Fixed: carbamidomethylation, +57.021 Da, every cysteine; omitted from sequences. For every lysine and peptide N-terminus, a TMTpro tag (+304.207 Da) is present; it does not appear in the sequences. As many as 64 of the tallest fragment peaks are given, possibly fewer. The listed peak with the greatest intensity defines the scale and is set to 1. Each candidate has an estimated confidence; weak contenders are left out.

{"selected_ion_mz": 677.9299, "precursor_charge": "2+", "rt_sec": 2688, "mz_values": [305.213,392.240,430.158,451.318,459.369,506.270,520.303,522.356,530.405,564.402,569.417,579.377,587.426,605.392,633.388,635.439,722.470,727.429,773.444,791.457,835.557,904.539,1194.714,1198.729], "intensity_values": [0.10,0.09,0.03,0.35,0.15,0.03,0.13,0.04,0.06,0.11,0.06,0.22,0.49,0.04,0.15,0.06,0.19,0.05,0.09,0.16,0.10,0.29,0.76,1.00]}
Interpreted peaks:
- 305.213: intact tag
- 451.318: y1
- 520.303: b3
- 564.402: y2
- 605.392: a4
- 633.388: b4
- 635.439: y3
- 722.470: y4
- 773.444: b6-18
- 791.457: b6
- 835.557: y5
- 904.539: b7
Shortlist:
1) SGAISAIK: very high, 99%
Modified residues: only the fixed ones; Formula: C48[13C]14H109N11[15N]4O17; Precursor error: -1.8 ppm; Intensity explained: 37%; Backbone bonds with an ion: 5 of 7; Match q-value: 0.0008; From protein: Negative elongation factor E (NELFE, P18615); Protein's organism: Homo sapiens; Neutral mass: 1353.845 Da; Order taken from the database: S1-A3

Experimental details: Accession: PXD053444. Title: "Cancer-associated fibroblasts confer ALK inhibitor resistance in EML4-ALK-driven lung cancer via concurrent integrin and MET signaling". The specimen is from Homo sapiens. Experimental condition: run type: fraction series; extract: whole proteome (no phospho-enrichment); tmt channels: vehicle (DMSO) or ALK inhibitor (AL1), monoculture or coculture with fibroblasts, 4 replicates each; fraction: 19. The digesting enzyme was trypsin. Instrument = Q Exactive.